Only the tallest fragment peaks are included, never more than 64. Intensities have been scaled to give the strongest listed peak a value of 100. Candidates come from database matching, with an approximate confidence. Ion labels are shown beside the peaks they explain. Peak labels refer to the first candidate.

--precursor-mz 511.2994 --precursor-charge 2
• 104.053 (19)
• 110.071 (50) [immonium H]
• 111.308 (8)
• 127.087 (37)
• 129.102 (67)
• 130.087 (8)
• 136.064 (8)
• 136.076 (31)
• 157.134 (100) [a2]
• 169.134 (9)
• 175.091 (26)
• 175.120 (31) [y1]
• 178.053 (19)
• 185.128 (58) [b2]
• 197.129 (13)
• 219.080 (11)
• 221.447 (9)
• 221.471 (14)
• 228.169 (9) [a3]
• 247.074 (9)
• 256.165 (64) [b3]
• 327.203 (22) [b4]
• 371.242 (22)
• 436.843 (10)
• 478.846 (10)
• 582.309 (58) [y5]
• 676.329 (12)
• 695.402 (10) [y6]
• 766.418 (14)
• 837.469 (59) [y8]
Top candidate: AIAAIAHAQR
Match confidence: confident
Modified residues: none; Formula: C44H76N16O12; Calculated mass: 1020.5829 Da; Precursor mass error: +1.4 ppm; Share of listed intensity explained: 56%; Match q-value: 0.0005; Neutral mass: 1020.584 Da; Stretches of unproven order: A1-I2, A6-Q9

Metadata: Proteins were cut into peptides with trypsin. What were the spectra measured on? Orbitrap Fusion. The software merged each recognised isotope cluster into one peak at charge 1.